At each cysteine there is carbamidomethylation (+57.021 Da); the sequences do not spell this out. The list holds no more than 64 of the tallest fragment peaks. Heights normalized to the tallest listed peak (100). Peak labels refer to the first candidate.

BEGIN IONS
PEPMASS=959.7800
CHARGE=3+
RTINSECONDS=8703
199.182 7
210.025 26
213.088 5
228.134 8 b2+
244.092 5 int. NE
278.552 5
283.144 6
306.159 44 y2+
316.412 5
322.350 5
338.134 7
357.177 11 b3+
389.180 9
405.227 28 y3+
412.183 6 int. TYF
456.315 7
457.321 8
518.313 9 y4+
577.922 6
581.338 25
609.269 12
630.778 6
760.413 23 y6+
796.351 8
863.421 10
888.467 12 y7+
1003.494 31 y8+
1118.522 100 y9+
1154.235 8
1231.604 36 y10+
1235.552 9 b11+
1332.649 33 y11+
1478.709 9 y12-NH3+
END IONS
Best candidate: LNEPETSAETYFYTIDDQNQLVMR (99%)
Modifications: none
Elemental formula: C125H189N31O45S
Explained intensity: 69%
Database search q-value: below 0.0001
Protein match: Fatty acid-binding protein homolog 4 (lbp-4, Q23092)
Location: 104-127
Taxon: Caenorhabditis elegans
Neutral mass: 2876.318 Da

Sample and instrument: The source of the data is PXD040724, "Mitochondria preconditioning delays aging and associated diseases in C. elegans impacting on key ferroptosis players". Biological source: Caenorhabditis elegans. Sample conditions: material: whole worms; extract: tryptic digest of worm lysate. The proteins underwent trypsin digestion. Instrument = Q Exactive.